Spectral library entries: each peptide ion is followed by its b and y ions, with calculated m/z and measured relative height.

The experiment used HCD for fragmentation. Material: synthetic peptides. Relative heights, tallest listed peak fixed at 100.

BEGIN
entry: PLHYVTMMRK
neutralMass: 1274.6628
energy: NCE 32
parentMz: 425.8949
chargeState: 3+
(928.474 31) = y7
(765.411 31) = y6
(711.382 3) = b6
(666.343 100) = y5
(610.335 6) = b5
(589.812 3) = y9++
(565.295 52) = y4
(533.270 23) = y8++
(511.266 33) = b4
(464.741 3) = y7++
(434.254 39) = y3
(383.209 3) = y6++
(356.195 4) = b6++
(348.203 69) = b3
(333.675 7) = y5++
(305.671 3) = b5++
(303.214 7) = y2
(283.151 4) = y4++
(256.137 7) = b4++
(211.144 4) = b2
(174.605 2) = b3++
(147.113 13) = y1
END

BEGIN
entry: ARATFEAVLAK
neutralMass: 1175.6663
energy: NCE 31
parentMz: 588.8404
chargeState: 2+
(1030.568 41) = b10
(959.531 54) = b9
(949.535 4) = y9
(878.498 2) = y8
(846.447 100) = b8
(777.451 3) = y7
(747.378 54) = b7
(676.341 17) = b6
(547.299 3) = b5
(501.340 5) = y5
(480.269 3) = b9++
(430.302 4) = y4
(423.727 17) = b8++
(374.193 19) = b7++
(331.234 27) = y3
(228.146 3) = b2
(218.150 56) = y2
(147.113 38) = y1
END

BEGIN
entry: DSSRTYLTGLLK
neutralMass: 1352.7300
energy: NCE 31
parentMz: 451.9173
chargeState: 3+
(981.464 3) = b9
(908.545 1) = y8
(823.394 17) = b7
(807.497 4) = y7
(710.310 66) = b6
(644.434 32) = y6
(619.859 25) = y11++
(576.343 80) = y10++
(547.247 26) = b5
(532.827 4) = y9++
(531.350 100) = y5
(462.725 3) = b8++
(446.199 9) = b4
(430.302 50) = y4
(412.201 1) = b7++
(373.281 10) = y3
(355.659 6) = b6++
(322.721 2) = y6++
(274.127 3) = b5++
(266.179 7) = y5++
(260.197 37) = y2
(223.603 1) = b4++
(215.655 1) = y4++
(203.066 13) = b2
(187.144 4) = y3++
(147.113 29) = y1
END

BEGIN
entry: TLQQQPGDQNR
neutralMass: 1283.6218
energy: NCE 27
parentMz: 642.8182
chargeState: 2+
(1070.497 7) = y9
(942.439 16) = y8
(814.380 17) = y7
(686.322 100) = y6
(599.315 16) = b5
(592.294 2) = y10++
(589.269 4) = y5
(535.752 15) = y9++
(532.247 2) = y4
(471.723 1) = y8++
(471.256 9) = b4
(417.220 5) = y3
(343.664 4) = y6++
(343.198 11) = b3
(289.162 2) = y2
(215.139 9) = b2
(175.119 1) = y1
END

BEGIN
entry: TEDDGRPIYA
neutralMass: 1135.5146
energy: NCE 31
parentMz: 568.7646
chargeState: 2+
(1035.474 8) = y9
(906.432 100) = y8
(884.411 25) = b8
(791.405 23) = y7
(676.378 33) = y6
(674.274 7) = b6
(463.255 3) = y4
(346.124 4) = b3
(253.118 16) = y2
(231.098 33) = b2
END

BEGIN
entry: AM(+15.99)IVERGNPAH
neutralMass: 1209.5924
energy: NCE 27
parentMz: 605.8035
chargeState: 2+
(1055.530 55) = b10
(992.527 18) = y9
(887.440 24) = b8
(879.443 10) = y8
(780.375 6) = y7
(651.332 4) = y6
(570.285 4) = y10++
(528.269 4) = b10++
(496.767 6) = y9++
(492.750 6) = b9++
(444.224 14) = b8++
(332.164 6) = b3
(324.167 22) = y3
(227.114 2) = y2
(219.080 12) = b2
(156.077 100) = y1
END